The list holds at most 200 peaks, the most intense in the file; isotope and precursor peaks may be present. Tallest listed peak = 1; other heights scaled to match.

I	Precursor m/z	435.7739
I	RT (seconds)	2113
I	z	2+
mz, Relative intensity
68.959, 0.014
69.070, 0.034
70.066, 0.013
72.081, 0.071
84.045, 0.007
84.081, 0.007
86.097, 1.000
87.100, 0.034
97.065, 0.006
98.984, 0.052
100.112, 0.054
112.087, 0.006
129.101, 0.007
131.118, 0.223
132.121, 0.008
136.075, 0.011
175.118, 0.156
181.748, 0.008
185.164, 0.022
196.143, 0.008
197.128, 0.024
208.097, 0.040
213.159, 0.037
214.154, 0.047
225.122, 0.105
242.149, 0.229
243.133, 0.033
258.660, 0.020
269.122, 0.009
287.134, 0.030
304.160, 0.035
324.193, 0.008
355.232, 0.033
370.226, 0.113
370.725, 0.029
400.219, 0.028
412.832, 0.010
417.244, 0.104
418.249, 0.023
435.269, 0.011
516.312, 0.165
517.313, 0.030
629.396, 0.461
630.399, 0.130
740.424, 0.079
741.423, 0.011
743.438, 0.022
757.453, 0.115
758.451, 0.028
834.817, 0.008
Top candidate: IQLVLER (0.99)
Theoretical neutral mass: 869.5335 Da
Mass error: -0.2 ppm
Intensity explained: 85%
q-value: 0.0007
Precursor neutral mass: 869.533 Da
Order taken from the database: none
Fragment annotation: [(175.118, "y1"), (304.160, "y2"), (417.244, "y3"), (516.312, "y4"), (258.660, "y4(2+)"), (629.396, "y5"), (757.453, "y6"), (242.149, "b2"), (355.232, "b3"), (287.134, "y2-NH3"), (400.219, "y3-NH3"), (740.424, "y6-NH3"), (370.226, "y6-H2O(2+)"), (225.122, "b2-NH3"), (214.154, "a2"), (185.164, "internal-LV-CO"), (213.159, "internal-LV"), (243.133, "internal-LE"), (72.081, "imm. V"), (84.045, "imm. E-H2O"), (86.097, "imm. L/I"), (112.087, "imm. R-NH3"), (87.100, "imm. L/I M+1"), (370.725, "y6-H2O(2+) M+1"), (418.249, "y3 M+1"), (517.313, "y4 M+1"), (630.399, "y5 M+1"), (741.423, "y6-NH3 M+1"), (758.451, "y6 M+1")]

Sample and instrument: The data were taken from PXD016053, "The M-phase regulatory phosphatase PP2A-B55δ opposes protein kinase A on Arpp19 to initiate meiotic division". This one is from Xenopus laevis. Proteins were subjected to digestion with trypsin. What were the spectra measured on? Q Exactive Plus.